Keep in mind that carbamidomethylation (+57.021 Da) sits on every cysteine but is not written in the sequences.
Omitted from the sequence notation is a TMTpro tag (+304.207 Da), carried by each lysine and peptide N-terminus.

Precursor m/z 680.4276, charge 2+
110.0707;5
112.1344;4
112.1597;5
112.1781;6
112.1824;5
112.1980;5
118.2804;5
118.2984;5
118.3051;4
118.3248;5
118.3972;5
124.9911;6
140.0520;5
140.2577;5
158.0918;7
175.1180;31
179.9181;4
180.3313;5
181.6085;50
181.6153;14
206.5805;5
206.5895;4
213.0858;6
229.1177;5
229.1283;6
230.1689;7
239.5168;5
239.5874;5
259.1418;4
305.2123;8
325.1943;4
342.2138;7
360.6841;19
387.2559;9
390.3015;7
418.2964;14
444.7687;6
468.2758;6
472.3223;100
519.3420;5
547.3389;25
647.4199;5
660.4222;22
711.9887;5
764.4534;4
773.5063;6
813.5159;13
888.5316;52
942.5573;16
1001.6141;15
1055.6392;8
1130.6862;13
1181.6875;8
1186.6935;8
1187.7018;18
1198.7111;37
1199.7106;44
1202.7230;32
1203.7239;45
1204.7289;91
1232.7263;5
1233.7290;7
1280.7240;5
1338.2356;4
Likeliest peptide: LELIDLLAR
Estimated confidence: 0.99
Molecular formula: C56[13C]7H111N13[15N]2O17; Error: -3.8 ppm; Protein: Protein furry homolog (FRY, Q5TBA9); Residues: 623-631; Taxon: Homo sapiens; Observed mass: 1358.841 Da
Fragment ions: 158.0918 is y1-17, 175.1180 is y1, 229.1283 is y2-17, 305.2123 is cleaved tag, 342.2138 is y3-17, 390.3015 is a1, 418.2964 is b1, 472.3223 is y4, 519.3420 is a2, 547.3389 is b2, 660.4222 is b3, 773.5063 is b4, 813.5159 is y7, 888.5316 is b5, 942.5573 is y8, 1001.6141 is b6

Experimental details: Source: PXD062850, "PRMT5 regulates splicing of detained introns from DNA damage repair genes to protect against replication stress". Derived from Homo sapiens. Recorded for this sample: material: Merkel cell carcinoma cells. Peptides were generated by digestion with trypsin. These are HCD spectra acquired on Orbitrap Eclipse.